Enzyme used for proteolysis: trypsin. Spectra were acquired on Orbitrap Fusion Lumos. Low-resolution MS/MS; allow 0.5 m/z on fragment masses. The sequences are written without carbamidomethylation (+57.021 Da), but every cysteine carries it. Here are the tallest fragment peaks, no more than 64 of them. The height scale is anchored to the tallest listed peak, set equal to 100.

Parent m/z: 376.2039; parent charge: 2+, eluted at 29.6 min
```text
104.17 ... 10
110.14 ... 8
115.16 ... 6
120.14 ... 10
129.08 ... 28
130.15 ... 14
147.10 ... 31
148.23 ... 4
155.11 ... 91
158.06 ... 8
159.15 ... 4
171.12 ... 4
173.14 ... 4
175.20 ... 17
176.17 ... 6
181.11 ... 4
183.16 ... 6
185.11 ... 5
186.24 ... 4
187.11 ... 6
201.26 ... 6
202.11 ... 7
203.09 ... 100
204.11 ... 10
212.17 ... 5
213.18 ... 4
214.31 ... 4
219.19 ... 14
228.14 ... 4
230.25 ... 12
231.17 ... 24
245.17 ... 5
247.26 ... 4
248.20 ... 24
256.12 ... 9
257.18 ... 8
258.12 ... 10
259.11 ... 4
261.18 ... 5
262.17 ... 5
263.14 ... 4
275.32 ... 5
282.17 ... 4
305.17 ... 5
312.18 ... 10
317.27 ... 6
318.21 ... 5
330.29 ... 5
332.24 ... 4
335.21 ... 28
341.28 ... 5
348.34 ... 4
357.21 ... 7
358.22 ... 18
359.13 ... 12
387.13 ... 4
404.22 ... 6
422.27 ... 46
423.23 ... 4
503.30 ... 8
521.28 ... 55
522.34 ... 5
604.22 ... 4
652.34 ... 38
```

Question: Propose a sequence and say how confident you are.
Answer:
1. VMVSSTK: firm, 99%

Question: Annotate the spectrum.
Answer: 104.17 -> Imm-M, 129.08 -> y1-H2O, 147.10 -> y1, 203.09 -> a2, 230.25 -> y2-H2O, 231.17 -> b2, 248.20 -> y2, 312.18 -> b3-H2O, 317.27 -> y3-H2O, 330.29 -> b3, 335.21 -> y3, 404.22 -> y4-H2O, 422.27 -> y4, 423.23 -> y4 13C, 503.30 -> y5-H2O, 521.28 -> y5, 522.34 -> y5 13C, 652.34 -> y6

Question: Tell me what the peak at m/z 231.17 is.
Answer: m/z 231.17 is b2: the first 2 residues (VM), charge 1+.

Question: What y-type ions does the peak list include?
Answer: y1, y2, y3, y4, y5 and y6.

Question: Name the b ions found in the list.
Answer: b2 and b3.